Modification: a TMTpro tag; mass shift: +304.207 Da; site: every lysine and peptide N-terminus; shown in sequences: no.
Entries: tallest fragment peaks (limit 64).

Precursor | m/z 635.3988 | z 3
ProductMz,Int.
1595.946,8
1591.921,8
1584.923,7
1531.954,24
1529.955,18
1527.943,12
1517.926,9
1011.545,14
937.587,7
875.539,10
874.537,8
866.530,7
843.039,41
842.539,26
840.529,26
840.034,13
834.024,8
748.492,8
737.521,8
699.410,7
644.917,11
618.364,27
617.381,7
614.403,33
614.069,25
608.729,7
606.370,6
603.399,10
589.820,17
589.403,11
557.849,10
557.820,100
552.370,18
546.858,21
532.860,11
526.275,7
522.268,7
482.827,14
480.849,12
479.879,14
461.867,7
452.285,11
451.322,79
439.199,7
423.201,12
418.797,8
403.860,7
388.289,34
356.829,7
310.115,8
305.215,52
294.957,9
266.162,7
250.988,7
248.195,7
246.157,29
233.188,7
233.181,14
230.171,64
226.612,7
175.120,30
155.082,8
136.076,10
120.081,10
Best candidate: KVQQLM[+15.9949]TK [probable, 90%]
Mods: oxidation on M6; Chemical formula: C66[13C]21H153N15[15N]6O22S; Calculated mass: 1903.1746 Da; Error: -0.0 ppm; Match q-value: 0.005; Protein match: Eukaryotic translation initiation factor 4 gamma 3 (Eif4g3, Q80XI3); Residues: 1008-1015; Residues the ladder does not order: none
Ions assigned: y1 at 451.322; intact tag at 305.215; p-CH4SO(3+) isotope at 614.403; p-CH4SO(3+) at 614.069; b4(2+) at 546.858; y2 at 552.370; b3(2+) at 482.827; b5(2+) at 603.399; b2(2+) at 418.797; b1 at 737.521; y4-CH4SO at 748.492; y3 at 699.410

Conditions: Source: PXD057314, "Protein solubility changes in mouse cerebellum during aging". Organism: Mus musculus. Experimental condition: run type: fraction series; material: cerebellum; fraction: 30. Protease for the digest: trypsin. Run on Orbitrap Exploris 480, fragmented with HCD.